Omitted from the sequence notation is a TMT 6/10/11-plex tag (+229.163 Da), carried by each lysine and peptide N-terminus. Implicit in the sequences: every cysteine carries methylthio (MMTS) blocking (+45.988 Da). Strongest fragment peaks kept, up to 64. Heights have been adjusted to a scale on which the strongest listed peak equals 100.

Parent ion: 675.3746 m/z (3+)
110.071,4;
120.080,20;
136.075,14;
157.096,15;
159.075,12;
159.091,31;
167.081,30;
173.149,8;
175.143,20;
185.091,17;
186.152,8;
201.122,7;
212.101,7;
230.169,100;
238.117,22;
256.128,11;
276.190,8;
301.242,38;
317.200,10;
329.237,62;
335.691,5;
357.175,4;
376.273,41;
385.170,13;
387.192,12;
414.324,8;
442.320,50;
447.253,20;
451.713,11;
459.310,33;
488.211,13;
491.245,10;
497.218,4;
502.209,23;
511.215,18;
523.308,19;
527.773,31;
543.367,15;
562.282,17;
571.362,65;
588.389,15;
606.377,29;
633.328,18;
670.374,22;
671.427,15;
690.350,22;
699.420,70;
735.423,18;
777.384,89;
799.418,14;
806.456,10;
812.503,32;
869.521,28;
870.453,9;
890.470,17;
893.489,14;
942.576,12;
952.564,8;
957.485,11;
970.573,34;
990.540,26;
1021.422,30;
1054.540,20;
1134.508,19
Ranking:
* VIEQLGTPSAEFM[+15.9949]K (confidence 99%)
Modifications: oxidation on M13
Molecular formula: C85[13C]8H152N18[15N]2O27S
Theoretical neutral mass: 2023.1066 Da
Explained intensity: 68%
Measured neutral mass: 2023.102 Da
Matched peaks:
110.071,4 ?;
120.080,20 immonium F;
136.075,14 ?;
157.096,15 int PS-CO;
159.075,12 int GT;
159.091,31 ?;
167.081,30 int PS-H2O;
173.149,8 ?;
175.143,20 ?;
185.091,17 int PS;
186.152,8 ?;
201.122,7 ?;
212.101,7 ?;
230.169,100 intact tag;
238.117,22 int GTP-H2O;
256.128,11 int GTP;
276.190,8 ?;
301.242,38 a1;
317.200,10 ?;
329.237,62 b1;
335.691,5 y3^2+;
357.175,4 int TPSA;
376.273,41 y1;
385.170,13 int PSAE;
387.192,12 ?;
414.324,8 a2;
442.320,50 b2;
447.253,20 ?;
451.713,11 ?;
459.310,33 y2-CH4SO;
488.211,13 ?;
491.245,10 ?;
497.218,4 ?;
502.209,23 ?;
511.215,18 ?;
523.308,19 y2;
527.773,31 y7^2+;
543.367,15 a3;
562.282,17 ?;
571.362,65 b3;
588.389,15 ?;
606.377,29 y3-CH4SO;
633.328,18 ?;
670.374,22 y3;
671.427,15 a4;
690.350,22 ?;
699.420,70 b4;
735.423,18 y4-CH4SO;
777.384,89 ?;
799.418,14 y4;
806.456,10 y5-CH4SO;
812.503,32 b5;
869.521,28 b6;
870.453,9 y5;
890.470,17 ?;
893.489,14 y6-CH4SO;
942.576,12 a7;
952.564,8 b7-H2O;
957.485,11 y6;
970.573,34 b7;
990.540,26 y7-CH4SO;
1021.422,30 ?;
1054.540,20 y7;
1134.508,19 ?

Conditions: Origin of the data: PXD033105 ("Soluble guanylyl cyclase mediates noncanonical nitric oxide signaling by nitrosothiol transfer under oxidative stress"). Species listed for the study: Mus musculus and Rattus norvegicus. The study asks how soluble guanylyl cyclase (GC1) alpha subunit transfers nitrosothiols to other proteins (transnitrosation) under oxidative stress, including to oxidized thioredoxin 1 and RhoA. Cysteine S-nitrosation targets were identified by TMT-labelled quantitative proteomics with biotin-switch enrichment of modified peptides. The digesting enzyme was trypsin. Data acquired on Q Exactive HF.